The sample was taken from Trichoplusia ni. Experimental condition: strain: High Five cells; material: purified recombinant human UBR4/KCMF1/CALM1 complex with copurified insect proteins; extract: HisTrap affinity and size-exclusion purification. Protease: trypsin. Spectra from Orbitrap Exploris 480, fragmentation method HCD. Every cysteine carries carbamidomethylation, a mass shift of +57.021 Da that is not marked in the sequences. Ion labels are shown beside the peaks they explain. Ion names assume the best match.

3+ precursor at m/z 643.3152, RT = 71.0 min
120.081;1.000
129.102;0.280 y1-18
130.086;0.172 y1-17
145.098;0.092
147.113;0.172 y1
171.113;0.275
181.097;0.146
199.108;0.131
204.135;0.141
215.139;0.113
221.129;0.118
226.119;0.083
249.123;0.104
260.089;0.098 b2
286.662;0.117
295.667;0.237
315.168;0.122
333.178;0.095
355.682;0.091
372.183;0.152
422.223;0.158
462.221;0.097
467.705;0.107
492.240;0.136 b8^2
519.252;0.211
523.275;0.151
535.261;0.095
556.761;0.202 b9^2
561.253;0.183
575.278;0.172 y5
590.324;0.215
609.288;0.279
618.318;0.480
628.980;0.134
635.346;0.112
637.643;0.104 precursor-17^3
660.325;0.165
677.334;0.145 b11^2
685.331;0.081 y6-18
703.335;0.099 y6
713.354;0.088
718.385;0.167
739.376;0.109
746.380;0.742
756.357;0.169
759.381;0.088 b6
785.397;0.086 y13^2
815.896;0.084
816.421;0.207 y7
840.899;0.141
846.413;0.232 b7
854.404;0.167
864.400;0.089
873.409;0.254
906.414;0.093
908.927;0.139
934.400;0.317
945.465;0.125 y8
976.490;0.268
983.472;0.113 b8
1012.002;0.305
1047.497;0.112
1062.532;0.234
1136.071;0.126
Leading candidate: [Carbamyl]-SEVMRISHELQAQNDK (0.80)